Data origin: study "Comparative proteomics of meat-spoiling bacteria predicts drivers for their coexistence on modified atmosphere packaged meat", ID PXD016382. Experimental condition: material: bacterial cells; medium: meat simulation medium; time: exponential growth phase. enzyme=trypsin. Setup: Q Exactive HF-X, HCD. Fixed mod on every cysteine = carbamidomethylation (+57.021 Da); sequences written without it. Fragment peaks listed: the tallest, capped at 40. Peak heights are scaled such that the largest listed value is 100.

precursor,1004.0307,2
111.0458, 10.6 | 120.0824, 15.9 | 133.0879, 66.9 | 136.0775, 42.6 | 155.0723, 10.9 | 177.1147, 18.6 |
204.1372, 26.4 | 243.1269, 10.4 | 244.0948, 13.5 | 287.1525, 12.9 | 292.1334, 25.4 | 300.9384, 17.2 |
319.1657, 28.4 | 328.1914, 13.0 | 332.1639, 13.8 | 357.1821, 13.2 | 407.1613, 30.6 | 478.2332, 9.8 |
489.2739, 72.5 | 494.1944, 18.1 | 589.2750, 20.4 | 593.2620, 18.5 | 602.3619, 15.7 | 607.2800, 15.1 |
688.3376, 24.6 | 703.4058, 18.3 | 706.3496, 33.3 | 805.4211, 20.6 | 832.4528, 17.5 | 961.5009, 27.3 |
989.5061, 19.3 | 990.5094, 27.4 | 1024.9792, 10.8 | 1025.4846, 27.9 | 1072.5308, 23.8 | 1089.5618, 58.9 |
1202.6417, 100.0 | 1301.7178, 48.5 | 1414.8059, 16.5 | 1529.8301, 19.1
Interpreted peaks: 204.14 y2+ +GK; 319.17 y3+ +D; 489.27 y5+ +GL; 602.36 y6+ +I; 703.41 y7+ +T; 832.45 y8+ +E; 961.50 y9+ +E; 1089.56 y10+ +Q; 1202.64 y11+ +I; 1301.72 y12+ +V; 1414.81 y13+ +L; 1529.83 y14+ +D; 478.23 b4+; 593.26 b5+ +D; 706.35 b6+ +L; 805.42 b7+ +V; 1072.53 y10-NH3+; 332.16 b3-H2O+; 688.34 b6-H2O+; 244.09 QD internal; 292.13 YQ internal; 328.19 DLV internal; 357.18 QDL internal; 407.16 YQD internal; 494.19 SYQD internal; 136.08 immonium Y
Interpretation: VSYQDLVIQEETIGLDGK
Certainty: 0.99
Molecular formula: C88H143N21O32 | Theoretical neutral mass: 2006.0208 Da | Precursor mass error: +13.0 ppm | Cleavages seen: 12 of 17 | Measured neutral mass: 2006.047 Da